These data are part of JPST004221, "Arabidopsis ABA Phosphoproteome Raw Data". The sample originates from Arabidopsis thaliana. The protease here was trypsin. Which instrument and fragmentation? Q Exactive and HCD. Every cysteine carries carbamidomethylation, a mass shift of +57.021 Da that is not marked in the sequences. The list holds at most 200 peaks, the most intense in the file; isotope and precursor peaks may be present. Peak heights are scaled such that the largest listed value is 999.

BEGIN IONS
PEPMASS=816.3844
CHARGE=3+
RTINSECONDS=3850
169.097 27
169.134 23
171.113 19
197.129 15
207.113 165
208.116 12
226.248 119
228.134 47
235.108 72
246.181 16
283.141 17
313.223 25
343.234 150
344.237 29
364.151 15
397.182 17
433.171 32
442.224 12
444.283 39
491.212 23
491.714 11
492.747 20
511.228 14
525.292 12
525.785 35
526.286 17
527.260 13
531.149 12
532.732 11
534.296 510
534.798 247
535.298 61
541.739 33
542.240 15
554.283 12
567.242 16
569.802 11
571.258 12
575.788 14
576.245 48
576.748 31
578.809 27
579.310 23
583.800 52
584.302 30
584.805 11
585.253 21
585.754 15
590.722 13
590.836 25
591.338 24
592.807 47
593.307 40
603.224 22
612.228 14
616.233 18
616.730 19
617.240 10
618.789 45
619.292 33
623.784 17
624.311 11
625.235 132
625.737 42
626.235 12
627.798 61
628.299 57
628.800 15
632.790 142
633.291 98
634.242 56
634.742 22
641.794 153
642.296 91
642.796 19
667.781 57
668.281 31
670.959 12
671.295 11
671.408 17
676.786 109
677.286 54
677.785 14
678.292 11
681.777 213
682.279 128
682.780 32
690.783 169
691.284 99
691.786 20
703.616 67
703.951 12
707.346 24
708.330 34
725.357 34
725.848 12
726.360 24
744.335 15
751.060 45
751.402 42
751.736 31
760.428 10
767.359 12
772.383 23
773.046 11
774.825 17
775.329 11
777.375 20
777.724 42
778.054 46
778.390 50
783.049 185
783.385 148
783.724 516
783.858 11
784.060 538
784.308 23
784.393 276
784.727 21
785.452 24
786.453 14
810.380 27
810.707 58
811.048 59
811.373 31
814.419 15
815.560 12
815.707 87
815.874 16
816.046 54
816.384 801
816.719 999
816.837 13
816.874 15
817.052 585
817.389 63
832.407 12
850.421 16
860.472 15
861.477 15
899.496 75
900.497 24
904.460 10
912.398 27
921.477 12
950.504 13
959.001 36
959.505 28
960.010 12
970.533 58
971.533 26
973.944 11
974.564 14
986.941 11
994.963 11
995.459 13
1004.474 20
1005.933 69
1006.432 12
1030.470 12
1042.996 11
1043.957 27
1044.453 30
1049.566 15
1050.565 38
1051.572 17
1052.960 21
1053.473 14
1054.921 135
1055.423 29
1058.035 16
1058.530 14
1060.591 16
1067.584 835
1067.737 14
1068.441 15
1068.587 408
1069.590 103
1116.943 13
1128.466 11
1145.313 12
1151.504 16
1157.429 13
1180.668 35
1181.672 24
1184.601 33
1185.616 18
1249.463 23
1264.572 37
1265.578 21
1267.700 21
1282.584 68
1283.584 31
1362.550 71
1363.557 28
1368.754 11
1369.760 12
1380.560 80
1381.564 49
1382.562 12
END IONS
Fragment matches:
y2 +VK 246.181
y3 +P 343.234
y4 +T 444.283
y6 +NL 671.408
y7 +N 785.452
y8 +N 899.496
y9 +A 970.533
y10 +P 1067.584
y10^2+ 534.296
y11 +I 1180.668
y11^2+ 590.836
y12 +S 1267.700
y13 +T 1368.754
y17^2+ 959.001
b2 +SF 235.108
b3 +E 364.151
b4 +S[Phospho] 531.149
b6 +PR 784.308
b7 +K 912.398
b9^2+ +S[Phospho]T 590.722
b10^2+ +S 634.242
b11 +I 1380.560
b11^2+ 690.783
b13^2+ +PA 774.825
b18^2+ 1052.960
y10-H2O 1049.566
y10-NH3 1050.565
y10-H2O^2+ 525.292
y10-NH3^2+ 525.785
y19-H3PO4^2+ 1058.035
b4-H3PO4 433.171
b7-H3PO4 814.419
b8-H3PO4^2+ 491.212
b9-H3PO4^2+ 541.739
b10-H2O 1249.463
b10-H3PO4^2+ 585.253
b10-H2O^2+ 625.235
b11-H3PO4 1282.584
b11-H2O 1362.550
b11-H3PO4^2+ 641.794
b11-H2O^2+ 681.777
b18-H2O^2+ 1043.957
a2 207.113
p-H3PO4^3+ 783.724
p-H2O^3+ 810.380
p-NH3^3+ 810.707
p^3+ 816.384
int. PA 169.097
int. PV-CO 169.134
int. PV 197.129
int. NL 228.134
int. PAN 283.141
int. PANN 397.182
int. PANNN 511.228
int. PANNNL 624.311
a2 isotope 208.116
y3 isotope 344.237
b8-H3PO4^2+ isotope 491.714
y10-NH3^2+ isotope 526.286
y10^2+ isotope 534.798
y10^2+ 2nd isotope 535.298
b9-H3PO4^2+ isotope 542.240
b10-H3PO4^2+ isotope 585.754
y11^2+ isotope 591.338
b10-H2O^2+ isotope 625.737
b10-H2O^2+ 2nd isotope 626.235
b10^2+ isotope 634.742
b11-H3PO4^2+ isotope 642.296
b11-H3PO4^2+ 2nd isotope 642.796
b11-H2O^2+ isotope 682.279
b11-H2O^2+ 2nd isotope 682.780
b11^2+ isotope 691.284
b11^2+ 2nd isotope 691.786
b13^2+ isotope 775.329
p-H3PO4^3+ isotope 784.060
p-H3PO4^3+ 2nd isotope 784.393
p-H3PO4^3+ 3rd isotope 784.727
y7 isotope 786.453
p-NH3^3+ isotope 811.048
p^3+ isotope 816.719
p^3+ 2nd isotope 817.052
p^3+ 3rd isotope 817.389
y8 isotope 900.497
y17^2+ isotope 959.505
y17^2+ 2nd isotope 960.010
y9 isotope 971.533
b18-H2O^2+ isotope 1044.453
y10-NH3 isotope 1051.572
y19-H3PO4^2+ isotope 1058.530
y10 isotope 1068.587
y10 2nd isotope 1069.590
y11 isotope 1181.672
b11-H3PO4 isotope 1283.584
b11-H2O isotope 1363.557
y13 isotope 1369.760
b11 isotope 1381.564
b11 2nd isotope 1382.562
Ranking:
  SFES[Phospho]PRKS[Phospho]TSIPANNNLTPVK	98%
Elemental formula: C99H165N29O39P2; Calculated monoisotopic mass: 2446.1295 Da; Mass error: +0.8 ppm; Explained intensity: 74%; Protein's organism: Arabidopsis thaliana; Precursor neutral mass: 2446.131 Da; Stretches of unproven order: S1-F2, P5-R6, N16-L17, V20-K21